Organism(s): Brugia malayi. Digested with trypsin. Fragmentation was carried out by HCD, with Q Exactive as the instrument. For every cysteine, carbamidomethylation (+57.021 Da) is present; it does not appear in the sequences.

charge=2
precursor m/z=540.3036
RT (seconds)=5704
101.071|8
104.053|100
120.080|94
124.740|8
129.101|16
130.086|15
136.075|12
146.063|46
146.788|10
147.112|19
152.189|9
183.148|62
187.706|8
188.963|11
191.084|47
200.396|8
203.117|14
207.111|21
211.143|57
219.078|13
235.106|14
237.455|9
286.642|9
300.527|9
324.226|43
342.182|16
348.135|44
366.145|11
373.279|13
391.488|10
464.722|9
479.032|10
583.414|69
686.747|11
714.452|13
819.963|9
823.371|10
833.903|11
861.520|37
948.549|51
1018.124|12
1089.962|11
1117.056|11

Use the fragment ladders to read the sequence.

For precursor m/z 540.3036 and charge 2+: neutral mass 1078.593 Da.

For the y series, read from the C-terminus and start from water plus a proton (19.018):
y1 147.112: +128.094 = K
y3 373.279: +226.167 = a mass that would fit L/I + L/I
y5 583.414: +210.135 = possibly L/I + P
y6 714.452: +131.038 = M
y7 861.520: +147.068 = F
y8 948.549: +87.029 = S
Delta (MH+ - last y): 131.05 = M

For the b series, read from the N-terminus and start from a proton (1.007):
b2 219.078: +218.071 = possibly A + M(+15.99), or M + S
b3 366.145: +147.067 = F

These steps get as far as MSFM{210.135}{226.167}K, leaving the gaps open.

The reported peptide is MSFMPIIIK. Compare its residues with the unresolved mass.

PI weighs 210.137, for the gap of 210.135.
II weighs 226.168, for the gap of 226.167.
The peptide's calculated mass is 1078.592 Da.

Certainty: firm
Ions assigned: 104.053 -> imm. M, 120.080 -> imm. F, 129.101 -> y1-H2O, 130.086 -> y1-NH3, 147.112 -> y1, 183.148 -> int. PI-CO, 191.084 -> a2, 207.111 -> int. SF-CO, 211.143 -> int. PI, 219.078 -> b2, 235.106 -> int. SF, 324.226 -> int. PII, 342.182 -> int. MPI, 348.135 -> b3-H2O, 366.145 -> b3, 373.279 -> y3, 583.414 -> y5, 714.452 -> y6, 861.520 -> y7, 948.549 -> y8